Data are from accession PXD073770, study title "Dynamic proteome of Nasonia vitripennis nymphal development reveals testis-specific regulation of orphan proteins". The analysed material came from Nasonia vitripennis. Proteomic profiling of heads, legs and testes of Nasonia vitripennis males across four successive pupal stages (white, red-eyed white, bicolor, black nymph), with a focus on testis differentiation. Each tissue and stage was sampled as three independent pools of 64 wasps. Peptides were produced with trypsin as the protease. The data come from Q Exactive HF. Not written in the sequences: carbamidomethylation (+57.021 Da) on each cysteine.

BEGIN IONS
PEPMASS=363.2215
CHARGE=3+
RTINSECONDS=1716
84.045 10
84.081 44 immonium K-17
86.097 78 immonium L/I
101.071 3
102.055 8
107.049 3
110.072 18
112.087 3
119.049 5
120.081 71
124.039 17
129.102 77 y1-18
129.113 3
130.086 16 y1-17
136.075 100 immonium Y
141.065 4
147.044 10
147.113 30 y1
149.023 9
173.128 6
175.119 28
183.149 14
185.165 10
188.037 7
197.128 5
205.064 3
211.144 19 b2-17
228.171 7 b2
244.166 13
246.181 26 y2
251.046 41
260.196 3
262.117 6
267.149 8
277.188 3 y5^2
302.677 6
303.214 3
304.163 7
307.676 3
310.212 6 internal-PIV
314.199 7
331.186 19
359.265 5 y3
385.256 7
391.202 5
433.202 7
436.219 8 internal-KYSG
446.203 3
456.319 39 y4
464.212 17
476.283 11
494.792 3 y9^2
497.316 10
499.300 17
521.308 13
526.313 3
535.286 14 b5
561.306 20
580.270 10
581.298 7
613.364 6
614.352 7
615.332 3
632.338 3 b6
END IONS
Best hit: VKYSGPPIVK
Confidence in the match: confident
Next best: none close
Mods: none; Intensity explained: 49%; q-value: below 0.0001; Protein's organism: Nasonia vitripennis; Observed mass: 1086.643 Da